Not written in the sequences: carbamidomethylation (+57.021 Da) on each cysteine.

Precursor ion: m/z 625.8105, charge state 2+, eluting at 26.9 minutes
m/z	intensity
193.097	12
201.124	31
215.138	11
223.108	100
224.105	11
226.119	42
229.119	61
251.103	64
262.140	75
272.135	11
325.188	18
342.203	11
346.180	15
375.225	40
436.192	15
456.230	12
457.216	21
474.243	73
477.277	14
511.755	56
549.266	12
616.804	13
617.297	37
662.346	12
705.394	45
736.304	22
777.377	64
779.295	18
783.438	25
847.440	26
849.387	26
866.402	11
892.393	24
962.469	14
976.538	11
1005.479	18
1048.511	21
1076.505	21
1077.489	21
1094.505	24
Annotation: no ion series assigned
Candidates, best first: unassigned

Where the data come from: Sample: Homo sapiens. Experimental condition: material: cells (anti-HA immunoprecipitate); genotype: HA-iRhom2 wild type; treatment: KRAS G12V expression; medium: DMEM high glucose with 10% FBS; extract: anti-HA pull-down, on-bead tryptic digest. Digested with trypsin. Mass spectrometer: Q Exactive. Fragmentation method: HCD.